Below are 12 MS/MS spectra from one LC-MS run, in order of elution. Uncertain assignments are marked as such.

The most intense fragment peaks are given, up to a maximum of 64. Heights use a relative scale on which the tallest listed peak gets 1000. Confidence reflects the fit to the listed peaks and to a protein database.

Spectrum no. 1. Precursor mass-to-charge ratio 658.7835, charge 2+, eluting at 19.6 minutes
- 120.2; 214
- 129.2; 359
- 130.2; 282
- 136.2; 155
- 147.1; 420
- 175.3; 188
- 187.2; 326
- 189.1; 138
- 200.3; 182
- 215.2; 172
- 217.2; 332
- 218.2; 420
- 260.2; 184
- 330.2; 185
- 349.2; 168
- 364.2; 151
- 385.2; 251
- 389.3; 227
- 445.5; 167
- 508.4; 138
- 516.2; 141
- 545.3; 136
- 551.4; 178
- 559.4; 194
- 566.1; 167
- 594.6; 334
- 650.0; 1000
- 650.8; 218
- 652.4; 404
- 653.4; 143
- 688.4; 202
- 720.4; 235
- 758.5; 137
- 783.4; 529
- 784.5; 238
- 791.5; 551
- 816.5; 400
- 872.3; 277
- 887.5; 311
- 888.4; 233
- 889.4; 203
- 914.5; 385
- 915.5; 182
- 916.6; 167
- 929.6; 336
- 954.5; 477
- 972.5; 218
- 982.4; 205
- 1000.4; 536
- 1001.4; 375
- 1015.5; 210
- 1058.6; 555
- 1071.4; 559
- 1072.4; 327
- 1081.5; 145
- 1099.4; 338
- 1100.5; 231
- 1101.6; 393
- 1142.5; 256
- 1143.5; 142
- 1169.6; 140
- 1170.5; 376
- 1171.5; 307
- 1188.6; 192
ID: none found

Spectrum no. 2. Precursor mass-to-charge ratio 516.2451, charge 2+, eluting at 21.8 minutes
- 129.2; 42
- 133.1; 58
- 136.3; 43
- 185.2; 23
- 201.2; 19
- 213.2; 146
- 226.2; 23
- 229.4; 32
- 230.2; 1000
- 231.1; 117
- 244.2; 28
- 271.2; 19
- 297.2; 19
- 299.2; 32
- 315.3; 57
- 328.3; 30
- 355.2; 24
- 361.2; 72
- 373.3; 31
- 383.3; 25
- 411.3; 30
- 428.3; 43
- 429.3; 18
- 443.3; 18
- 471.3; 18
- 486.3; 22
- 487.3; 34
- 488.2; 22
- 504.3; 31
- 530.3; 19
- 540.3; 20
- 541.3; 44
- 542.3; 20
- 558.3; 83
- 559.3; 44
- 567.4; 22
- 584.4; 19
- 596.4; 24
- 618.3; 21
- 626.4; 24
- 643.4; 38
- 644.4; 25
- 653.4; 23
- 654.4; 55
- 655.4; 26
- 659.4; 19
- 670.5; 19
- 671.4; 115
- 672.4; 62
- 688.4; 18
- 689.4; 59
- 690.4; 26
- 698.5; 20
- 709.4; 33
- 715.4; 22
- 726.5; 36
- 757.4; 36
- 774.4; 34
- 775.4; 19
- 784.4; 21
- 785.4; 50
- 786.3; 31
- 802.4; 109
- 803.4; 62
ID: DKENALMPN (prob. 99%)
Protein: Fumarylacetoacetase (FAH, P16930)
Fragment ions:
y2	230.2
y2-NH3	213.2
b6	671.4
b7	802.4
b5	558.3
y3	361.2
b6 isotope	672.4
b7 isotope	803.4
y1	133.1
b6-NH3	654.4
b7-NH3	785.4
b5-NH3	541.3
a6	643.4
b4	487.3
b7-NH3 isotope	786.3
b3	373.3
b2	244.2
b6-NH3 isotope	655.4
b3-H2O	355.2
b6-H2O	653.4
b2-H2O	226.2
b7-H2O	784.4
b5-NH3 isotope	542.3
b5-H2O	540.3

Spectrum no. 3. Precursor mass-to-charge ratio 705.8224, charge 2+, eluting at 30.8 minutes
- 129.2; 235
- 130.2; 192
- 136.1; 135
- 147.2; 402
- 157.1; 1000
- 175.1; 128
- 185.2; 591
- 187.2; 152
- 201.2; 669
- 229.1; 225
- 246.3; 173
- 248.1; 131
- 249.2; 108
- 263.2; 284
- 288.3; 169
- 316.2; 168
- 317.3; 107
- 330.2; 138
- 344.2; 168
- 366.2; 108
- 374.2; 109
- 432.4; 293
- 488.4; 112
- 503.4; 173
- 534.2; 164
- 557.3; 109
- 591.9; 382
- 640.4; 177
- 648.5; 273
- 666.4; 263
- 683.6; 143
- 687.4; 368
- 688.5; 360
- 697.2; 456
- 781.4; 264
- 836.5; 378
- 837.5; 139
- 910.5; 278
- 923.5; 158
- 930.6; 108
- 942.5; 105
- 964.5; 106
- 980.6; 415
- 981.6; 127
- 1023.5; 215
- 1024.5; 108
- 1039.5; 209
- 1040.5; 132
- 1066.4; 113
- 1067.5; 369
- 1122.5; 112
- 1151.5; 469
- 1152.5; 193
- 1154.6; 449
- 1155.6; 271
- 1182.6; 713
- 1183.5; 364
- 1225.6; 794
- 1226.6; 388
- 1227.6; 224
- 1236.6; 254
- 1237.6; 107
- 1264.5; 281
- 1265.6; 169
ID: DIDSGSPAEEAGLK with a sodium ion in place of a proton (+21.982 Da); the site is not settled (prob. 90%)
Fragment ions:
y12	1182.6
a2	201.2
b12	1151.5
precursor-H2O^2+	697.2
y10	980.6
y1	147.2
y12^2+	591.9
y8	836.5
y11	1067.5
y12 isotope	1183.5
b13	1264.5
y13^2+	648.5
y1-H2O	129.2
b2	229.1
b10	1023.5
b12 isotope	1152.5
b13 isotope	1265.6
a3	316.2
b3	344.2
y11^2+	534.2
y9	923.5
y8 isotope	837.5
y10 isotope	981.6
b5	488.4
b6-H2O	557.3
b10 isotope	1024.5

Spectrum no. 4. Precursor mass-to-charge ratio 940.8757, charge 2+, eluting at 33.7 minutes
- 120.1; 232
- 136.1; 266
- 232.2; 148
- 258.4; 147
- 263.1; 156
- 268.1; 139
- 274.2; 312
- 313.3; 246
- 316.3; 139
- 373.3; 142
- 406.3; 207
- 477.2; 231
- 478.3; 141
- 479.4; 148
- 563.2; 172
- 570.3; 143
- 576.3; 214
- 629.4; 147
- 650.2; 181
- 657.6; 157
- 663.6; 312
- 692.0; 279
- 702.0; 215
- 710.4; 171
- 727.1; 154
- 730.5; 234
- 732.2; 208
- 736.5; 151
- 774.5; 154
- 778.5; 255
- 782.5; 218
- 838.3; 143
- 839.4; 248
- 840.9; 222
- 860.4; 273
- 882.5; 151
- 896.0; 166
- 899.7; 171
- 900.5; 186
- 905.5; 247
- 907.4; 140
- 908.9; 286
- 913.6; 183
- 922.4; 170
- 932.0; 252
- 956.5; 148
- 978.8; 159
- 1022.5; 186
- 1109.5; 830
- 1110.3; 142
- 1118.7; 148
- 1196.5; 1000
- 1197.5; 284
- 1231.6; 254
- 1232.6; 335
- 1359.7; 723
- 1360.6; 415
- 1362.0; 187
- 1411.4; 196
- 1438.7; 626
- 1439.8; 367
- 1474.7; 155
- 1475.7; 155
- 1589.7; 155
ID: GSFDDYSSDEDSVAGSSR (prob. 99%)
Protein: Acetyl-CoA carboxylase 2 (ACACB, O00763)
Fragment ions:
y12	1196.5
y11	1109.5
y13	1359.7
y13 isotope	1360.6
b3-H2O	274.2
y7	663.6
y12 isotope	1197.5
imm(Y)	136.1
y8	778.5
precursor-H2O^2+	932.0
imm(F)	120.1
y5	477.2
y6	576.3
y4	406.3
y10	1022.5
b14	1475.7
y15	1589.7
y14	1474.7
y11 isotope	1110.3
y9	907.4

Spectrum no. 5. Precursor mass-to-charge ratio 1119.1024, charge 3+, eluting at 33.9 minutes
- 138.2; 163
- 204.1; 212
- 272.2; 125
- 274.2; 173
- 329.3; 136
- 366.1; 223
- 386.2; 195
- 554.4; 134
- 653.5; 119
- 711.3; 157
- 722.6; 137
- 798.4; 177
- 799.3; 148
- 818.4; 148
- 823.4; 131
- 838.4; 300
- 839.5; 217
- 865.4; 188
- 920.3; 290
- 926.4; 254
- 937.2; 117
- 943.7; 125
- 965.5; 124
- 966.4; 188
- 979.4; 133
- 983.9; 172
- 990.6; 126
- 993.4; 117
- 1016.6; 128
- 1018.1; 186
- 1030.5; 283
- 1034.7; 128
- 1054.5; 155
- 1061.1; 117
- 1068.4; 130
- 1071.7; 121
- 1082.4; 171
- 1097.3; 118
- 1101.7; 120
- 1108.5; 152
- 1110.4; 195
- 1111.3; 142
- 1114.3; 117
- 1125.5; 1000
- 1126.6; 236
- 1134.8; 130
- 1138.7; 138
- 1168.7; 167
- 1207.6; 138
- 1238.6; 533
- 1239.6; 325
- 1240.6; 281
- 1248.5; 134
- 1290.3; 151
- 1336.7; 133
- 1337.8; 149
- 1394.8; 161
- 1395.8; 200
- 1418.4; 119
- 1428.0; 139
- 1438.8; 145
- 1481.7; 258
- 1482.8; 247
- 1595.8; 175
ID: VNDGVC[+57.0215]DC[+57.0215]C[+57.0215]DGTDEYNSGVIC[+57.0215]ENTC[+57.0215]K[+57.0215]EK (prob. 25%); alternatively VNDGVC[+57.0215]DC[+57.0215]C[+57.0215]DGTDEYNSGVIC[+57.0215]ENTC[+57.0215]KEK[+57.0215] (prob. 10%); alternatively something else (prob. 65%)
Too few site-determining ions to place the modification firmly.
Fragment ions, taking the likeliest candidate:
y8	1125.5
y9	1238.6
y9 isotope	1239.6
b8	920.3
y12	1481.7
y12 isotope	1482.8
y8 isotope	1126.6
b4	386.2
y13^2+	798.4
y13	1595.8
y11	1394.8
y8-NH3	1108.5
y10	1337.8
y6-H2O	818.4
y19^2+	1138.7
b3	329.3
y7	965.5

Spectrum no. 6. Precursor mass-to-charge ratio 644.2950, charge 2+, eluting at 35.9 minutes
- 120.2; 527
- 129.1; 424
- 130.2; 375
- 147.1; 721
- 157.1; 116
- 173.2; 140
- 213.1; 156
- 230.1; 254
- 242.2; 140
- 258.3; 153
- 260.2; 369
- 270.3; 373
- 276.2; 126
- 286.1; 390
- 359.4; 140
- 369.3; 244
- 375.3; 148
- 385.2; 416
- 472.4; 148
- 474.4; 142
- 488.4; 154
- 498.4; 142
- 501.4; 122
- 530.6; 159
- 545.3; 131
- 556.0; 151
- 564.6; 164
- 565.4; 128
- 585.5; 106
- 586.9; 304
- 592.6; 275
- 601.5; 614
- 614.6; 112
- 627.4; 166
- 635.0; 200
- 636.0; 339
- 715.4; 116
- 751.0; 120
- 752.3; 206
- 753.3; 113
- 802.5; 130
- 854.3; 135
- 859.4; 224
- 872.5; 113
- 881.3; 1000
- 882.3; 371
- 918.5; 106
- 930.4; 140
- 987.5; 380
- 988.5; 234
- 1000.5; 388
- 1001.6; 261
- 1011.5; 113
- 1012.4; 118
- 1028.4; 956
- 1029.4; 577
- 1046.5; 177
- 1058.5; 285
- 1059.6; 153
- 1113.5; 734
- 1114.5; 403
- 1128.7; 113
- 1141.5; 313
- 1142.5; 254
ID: DNAGAATEEFIK with a sodium ion in place of a proton (+21.982 Da); the site is not settled (prob. 90%)
Protein: Fructose-bisphosphate aldolase C (ALDOC, P09972)
Fragment ions:
b9	881.3
b10	1028.4
y1	147.1
b10 isotope	1029.4
imm(F)	120.2
y1-H2O	129.1
y9	987.5
b9 isotope	882.3
y2	260.2
b11	1141.5
y11^2+	586.9
y10	1058.5
b2	230.1
b11 isotope	1142.5
y9 isotope	988.5
y7	859.4
b8	752.3
b2-NH3	213.1
y10 isotope	1059.6
y2-H2O	242.2
y8	930.4
b10-NH3	1011.5
b8 isotope	753.3

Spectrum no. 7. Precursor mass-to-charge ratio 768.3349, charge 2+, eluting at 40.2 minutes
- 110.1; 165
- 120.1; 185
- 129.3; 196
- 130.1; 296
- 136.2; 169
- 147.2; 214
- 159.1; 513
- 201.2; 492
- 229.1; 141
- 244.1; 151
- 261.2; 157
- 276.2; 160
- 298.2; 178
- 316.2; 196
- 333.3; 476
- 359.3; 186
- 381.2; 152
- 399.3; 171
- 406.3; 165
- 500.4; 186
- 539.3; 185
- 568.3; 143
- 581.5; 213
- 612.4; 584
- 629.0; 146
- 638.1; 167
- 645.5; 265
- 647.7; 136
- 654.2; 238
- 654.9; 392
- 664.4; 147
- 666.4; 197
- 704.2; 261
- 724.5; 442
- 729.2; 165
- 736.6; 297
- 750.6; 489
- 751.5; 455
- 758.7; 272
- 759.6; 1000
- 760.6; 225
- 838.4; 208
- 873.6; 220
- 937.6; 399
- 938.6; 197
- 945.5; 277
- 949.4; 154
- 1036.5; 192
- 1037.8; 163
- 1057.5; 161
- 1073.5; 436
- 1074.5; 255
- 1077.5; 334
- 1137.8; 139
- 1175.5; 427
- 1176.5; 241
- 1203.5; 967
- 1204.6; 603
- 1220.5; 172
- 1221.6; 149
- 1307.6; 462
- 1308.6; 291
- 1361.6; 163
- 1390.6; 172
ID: EVSFQSTGESEWK + a sodium ion in place of a proton (+21.982 Da) (site open) (prob. 90%)
Protein: Complement component 1 Q subcomponent-binding protein, mitochondrial (C1QBP, Q07021)
Fragment ions:
precursor-H2O^2+	759.6
b11	1203.5
b11 isotope	1204.6
imm(W)	159.1
a2	201.2
y2	333.3
y11	1307.6
y9	1073.5
y1-NH3	130.1
y11 isotope	1308.6
y8	945.5
y11-H2O^2+	645.5
b10	1074.5
y1	147.2
b3	316.2
y1-H2O	129.3
imm(F)	120.1
b3-H2O	298.2
y10	1220.5
a12	1361.6
b10-NH3	1057.5
y10 isotope	1221.6
b2	229.1

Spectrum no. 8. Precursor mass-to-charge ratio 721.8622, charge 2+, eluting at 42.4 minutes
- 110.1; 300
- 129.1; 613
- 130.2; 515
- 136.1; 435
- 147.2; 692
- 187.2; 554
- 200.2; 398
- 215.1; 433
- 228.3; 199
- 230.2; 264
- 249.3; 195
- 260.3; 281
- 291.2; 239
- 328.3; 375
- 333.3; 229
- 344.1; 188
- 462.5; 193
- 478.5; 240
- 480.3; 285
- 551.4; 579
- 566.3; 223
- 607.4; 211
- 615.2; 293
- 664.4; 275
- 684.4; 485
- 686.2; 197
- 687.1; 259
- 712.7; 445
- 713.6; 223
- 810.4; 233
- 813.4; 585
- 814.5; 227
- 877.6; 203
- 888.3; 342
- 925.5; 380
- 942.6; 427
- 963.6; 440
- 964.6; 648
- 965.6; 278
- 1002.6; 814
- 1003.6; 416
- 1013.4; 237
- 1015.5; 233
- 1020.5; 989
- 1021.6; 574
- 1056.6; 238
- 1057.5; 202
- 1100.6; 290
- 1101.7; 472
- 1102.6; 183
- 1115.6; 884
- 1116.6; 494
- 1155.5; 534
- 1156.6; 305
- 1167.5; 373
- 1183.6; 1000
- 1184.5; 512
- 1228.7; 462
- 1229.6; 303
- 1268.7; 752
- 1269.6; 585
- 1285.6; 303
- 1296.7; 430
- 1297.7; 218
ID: DVIINQEGEYIK plus a sodium ion in place of a proton (+21.982 Da), site not determined (prob. 90%)
Protein: Echinoderm microtubule-associated protein-like 4 (EML4, Q9HC35)
Fragment ions:
b10	1183.6
b9	1020.5
y9	1115.6
y8	1002.6
y1	147.2
y1-H2O	129.1
b9 isotope	1021.6
a2	187.2
b10 isotope	1184.5
y9 isotope	1116.6
y10	1228.7
precursor-H2O^2+	712.7
imm(Y)	136.1
b2	215.1
b11	1296.7
y8 isotope	1003.6
b3	328.3
y7	888.3
y10 isotope	1229.6
y10^2+	615.2
y2	260.3
y11^2+	664.4
b11 isotope	1297.7

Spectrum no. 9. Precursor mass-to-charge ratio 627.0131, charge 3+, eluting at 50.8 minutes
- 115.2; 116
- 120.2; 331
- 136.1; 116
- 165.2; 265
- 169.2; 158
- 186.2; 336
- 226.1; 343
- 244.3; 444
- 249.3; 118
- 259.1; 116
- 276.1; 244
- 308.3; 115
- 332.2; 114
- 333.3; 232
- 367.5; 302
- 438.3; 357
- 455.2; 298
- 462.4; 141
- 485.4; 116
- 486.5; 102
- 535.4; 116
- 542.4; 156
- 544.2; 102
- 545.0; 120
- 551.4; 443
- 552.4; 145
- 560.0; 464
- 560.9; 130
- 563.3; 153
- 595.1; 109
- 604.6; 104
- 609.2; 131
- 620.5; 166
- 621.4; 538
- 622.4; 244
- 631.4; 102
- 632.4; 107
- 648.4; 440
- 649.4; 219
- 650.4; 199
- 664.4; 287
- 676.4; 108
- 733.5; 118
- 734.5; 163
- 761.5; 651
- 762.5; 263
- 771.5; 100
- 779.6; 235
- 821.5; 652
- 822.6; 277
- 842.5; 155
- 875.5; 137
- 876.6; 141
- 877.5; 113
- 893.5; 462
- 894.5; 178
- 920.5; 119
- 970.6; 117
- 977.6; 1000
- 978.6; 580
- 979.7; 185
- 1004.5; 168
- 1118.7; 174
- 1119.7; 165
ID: LYK[+57.0215]WIPQNDLLGHPK (prob. 60%); alternatively LYK[+57.0215]WLPQNDLLGHPK (prob. 10%); alternatively something else (prob. 30%)
Mass alone cannot separate the I and L versions.
Fragment ions, taking the likeliest candidate:
b5	761.5
precursor-H2O^3+	621.4
y10^2+	560.0
y8	893.5
y2	244.3
y5	551.4
b4	648.4
y4	438.3
y2-H2O	226.1
y6	664.4
b5 isotope	762.5
y7	779.6
b4 isotope	649.4
y8 isotope	894.5
y10	1118.7
y5 isotope	552.4
b3	462.4
a2	249.3
a5	733.5
b2-H2O	259.1
imm(Y)	136.1
b4-NH3	631.4

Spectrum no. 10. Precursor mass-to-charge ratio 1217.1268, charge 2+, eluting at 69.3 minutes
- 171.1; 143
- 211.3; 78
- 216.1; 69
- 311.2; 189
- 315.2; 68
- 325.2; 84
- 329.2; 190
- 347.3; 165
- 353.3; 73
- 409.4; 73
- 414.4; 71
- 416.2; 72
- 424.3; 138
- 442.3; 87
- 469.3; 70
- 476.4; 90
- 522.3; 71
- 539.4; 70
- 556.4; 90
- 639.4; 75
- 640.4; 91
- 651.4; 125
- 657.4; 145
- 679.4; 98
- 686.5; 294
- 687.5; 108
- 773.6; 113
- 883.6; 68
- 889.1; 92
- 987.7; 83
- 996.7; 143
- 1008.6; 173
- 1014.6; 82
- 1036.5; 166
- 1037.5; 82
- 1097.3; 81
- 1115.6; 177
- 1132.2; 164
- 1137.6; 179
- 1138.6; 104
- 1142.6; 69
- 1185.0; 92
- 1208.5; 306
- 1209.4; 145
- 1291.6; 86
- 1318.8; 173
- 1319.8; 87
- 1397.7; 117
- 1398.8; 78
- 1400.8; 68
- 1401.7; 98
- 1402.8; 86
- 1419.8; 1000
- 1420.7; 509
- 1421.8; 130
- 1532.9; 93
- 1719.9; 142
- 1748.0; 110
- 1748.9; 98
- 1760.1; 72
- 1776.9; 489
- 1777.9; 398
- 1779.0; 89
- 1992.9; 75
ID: no confident match

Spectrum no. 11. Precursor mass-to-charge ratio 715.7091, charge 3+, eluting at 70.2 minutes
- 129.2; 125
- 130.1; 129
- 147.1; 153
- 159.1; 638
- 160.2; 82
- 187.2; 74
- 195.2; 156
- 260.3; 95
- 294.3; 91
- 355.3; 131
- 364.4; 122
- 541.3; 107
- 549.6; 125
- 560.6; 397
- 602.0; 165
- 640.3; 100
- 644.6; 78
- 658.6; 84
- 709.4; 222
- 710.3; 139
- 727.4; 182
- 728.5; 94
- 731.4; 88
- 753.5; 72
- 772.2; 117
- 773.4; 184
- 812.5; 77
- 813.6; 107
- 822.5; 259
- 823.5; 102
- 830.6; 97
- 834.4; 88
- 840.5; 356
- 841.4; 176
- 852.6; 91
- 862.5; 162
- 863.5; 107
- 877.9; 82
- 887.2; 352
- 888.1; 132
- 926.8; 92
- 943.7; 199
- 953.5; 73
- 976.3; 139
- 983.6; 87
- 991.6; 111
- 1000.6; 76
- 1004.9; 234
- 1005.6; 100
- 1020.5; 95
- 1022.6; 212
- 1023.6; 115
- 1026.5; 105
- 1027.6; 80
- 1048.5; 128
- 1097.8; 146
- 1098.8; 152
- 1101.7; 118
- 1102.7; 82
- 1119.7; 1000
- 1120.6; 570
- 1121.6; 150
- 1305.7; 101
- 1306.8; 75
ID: unassigned

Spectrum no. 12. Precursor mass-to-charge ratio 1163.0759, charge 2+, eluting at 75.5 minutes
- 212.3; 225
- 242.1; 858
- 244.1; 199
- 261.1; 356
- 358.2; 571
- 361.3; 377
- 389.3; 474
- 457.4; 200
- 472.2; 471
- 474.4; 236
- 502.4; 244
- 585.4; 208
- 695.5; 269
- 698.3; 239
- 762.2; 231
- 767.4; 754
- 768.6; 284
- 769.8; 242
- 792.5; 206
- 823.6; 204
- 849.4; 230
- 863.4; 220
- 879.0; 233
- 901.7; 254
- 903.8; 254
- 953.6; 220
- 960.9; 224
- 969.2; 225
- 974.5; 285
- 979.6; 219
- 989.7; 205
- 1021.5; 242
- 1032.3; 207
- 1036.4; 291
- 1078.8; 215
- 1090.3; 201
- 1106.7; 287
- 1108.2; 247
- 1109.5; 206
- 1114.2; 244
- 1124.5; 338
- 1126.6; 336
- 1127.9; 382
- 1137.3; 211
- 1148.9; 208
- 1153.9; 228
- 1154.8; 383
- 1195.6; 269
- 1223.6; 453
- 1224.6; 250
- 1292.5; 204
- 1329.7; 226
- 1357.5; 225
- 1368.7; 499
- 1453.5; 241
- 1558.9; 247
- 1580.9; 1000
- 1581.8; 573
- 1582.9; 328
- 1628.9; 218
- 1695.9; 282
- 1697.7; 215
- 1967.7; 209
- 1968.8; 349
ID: GLAFIQDPDGYWIEILNPNK plus a sodium ion in place of a proton (+21.982 Da), site not determined (prob. 90%)
Protein: Lactoylglutathione lyase (GLO1, Q04760)
Fragment ions:
y13	1580.9
b3	242.1
y13 isotope	1581.8
y3	358.2
b4	389.3
y4	472.2
a4	361.3
y2	261.1
y9	1126.6
b10	1036.4
y14	1695.9
b5	502.4
y6	698.3
a5	474.4
precursor-H2O^2+	1153.9
y11-NH3	1329.7
y16^2+	969.2
b9	979.6
b17	1967.7
y5	585.4
y9-NH3	1109.5
y2-NH3	244.1

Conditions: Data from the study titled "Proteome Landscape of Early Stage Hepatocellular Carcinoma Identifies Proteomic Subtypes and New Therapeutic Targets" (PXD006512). The biological material was derived from Homo sapiens. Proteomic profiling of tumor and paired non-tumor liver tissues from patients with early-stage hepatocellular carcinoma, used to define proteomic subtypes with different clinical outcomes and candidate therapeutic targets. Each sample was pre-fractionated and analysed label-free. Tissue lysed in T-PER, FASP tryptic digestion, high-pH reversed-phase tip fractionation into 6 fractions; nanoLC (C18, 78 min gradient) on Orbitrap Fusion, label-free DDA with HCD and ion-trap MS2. Protease used: trypsin. For these measurements the instrument was Orbitrap Fusion and fragmentation was done by HCD. Expect fragment mass errors of up to 0.5 m/z.